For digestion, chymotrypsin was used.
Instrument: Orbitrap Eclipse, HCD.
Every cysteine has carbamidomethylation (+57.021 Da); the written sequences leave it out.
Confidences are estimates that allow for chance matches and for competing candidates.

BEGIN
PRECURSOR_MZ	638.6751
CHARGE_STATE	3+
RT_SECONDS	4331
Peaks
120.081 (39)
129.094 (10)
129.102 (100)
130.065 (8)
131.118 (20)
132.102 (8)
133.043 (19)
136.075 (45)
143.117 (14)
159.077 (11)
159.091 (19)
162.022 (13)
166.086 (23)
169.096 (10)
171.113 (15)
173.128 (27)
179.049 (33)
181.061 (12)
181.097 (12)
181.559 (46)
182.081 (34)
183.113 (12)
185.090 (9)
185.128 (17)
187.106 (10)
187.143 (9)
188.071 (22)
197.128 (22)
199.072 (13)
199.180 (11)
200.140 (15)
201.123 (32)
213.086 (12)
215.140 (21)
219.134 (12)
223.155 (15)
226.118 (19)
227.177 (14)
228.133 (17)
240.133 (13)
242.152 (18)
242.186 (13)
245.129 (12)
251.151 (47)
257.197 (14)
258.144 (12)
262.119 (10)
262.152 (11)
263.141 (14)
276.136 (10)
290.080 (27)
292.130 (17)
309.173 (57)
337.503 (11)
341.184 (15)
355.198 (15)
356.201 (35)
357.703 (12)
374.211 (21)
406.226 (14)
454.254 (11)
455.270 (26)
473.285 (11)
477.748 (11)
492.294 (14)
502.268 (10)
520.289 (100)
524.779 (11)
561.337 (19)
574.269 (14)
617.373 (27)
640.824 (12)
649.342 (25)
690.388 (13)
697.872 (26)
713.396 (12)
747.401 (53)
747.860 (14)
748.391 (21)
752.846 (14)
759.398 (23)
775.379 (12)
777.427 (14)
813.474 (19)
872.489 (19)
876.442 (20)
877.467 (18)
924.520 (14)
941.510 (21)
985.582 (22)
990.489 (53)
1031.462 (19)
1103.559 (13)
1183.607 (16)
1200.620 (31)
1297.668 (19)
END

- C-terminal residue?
  R, that is, arginine.

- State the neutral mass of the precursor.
  That works out to 1913.003 Da: (m/z − 1.00728) × 3.

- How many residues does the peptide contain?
  The peptide has 18 residues.

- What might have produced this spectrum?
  {"HLPTAPPPLNEGESLVSR": 0.99}

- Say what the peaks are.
  262.152 -> y2, 561.337 -> y5, 690.388 -> y6, 747.401 -> y7, 876.442 -> y8, 990.489 -> y9, 1103.559 -> y10, 1200.620 -> y11, 1297.668 -> y12, 649.342 -> y12++, 697.872 -> y13++, 251.151 -> b2, 520.289 -> b5, 309.173 -> b6++, 357.703 -> b7++, 406.226 -> b8++, 924.520 -> b9, 245.129 -> y2-NH3, 1183.607 -> y11-NH3, 640.824 -> y12-NH3++, 502.268 -> b5-H2O, 223.155 -> a2, 492.294 -> a5

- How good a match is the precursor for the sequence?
  The computed m/z is 638.6742; the error is therefore +1.5 ppm.

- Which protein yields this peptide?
  Ankyrin-2 (ANK2, Q01484), residues 1045 to 1062.

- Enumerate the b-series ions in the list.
  b2, b5, b6, b7, b8 and b9.

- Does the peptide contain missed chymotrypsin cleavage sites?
  The missed-cleavage count is 2, with no cut after L9 and L15.